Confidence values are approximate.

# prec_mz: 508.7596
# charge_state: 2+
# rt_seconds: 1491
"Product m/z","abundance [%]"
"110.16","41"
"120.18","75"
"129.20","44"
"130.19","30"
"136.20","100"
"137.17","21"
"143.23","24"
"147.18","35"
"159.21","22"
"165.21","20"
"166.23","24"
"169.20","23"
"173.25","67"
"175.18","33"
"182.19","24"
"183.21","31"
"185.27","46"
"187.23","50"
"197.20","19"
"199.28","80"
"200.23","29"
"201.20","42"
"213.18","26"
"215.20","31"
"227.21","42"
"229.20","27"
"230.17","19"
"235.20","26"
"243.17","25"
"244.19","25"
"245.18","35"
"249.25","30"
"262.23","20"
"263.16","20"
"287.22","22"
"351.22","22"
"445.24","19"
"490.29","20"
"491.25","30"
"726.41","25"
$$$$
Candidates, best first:
- ILEYFGM[+15.9949]K	95%
Modified residues: oxidation on M7
Molecular formula: C48H73N9O13S
Calculated mass: 1015.5049 Da
Cleavages seen: 3 of 7
Protein match: Protein disulfide-isomerase (LOC551435, A0A7M7SQD3)
Residues: 299-306
Protein's organism: Apis mellifera
Observed mass: 1015.505 Da
Residues the ladder does not order: E3-F5, G6-M7
Peaks accounted for: 136.20 = imm. Y, 199.28 = a2, 120.18 = imm. F, 129.20 = y1-H2O, 227.21 = b2, 147.18 = y1, 351.22 = y3

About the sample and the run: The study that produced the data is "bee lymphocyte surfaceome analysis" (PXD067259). The sample analysed here came from Apis mellifera. Sample details: material: hemocytes; extract: cell-surface tryptic shaving peptides. The proteins were cleaved with trypsin. Run on Orbitrap Exploris 240, fragmented with HCD. Fragments were measured at unit resolution, so match them within 0.5 m/z.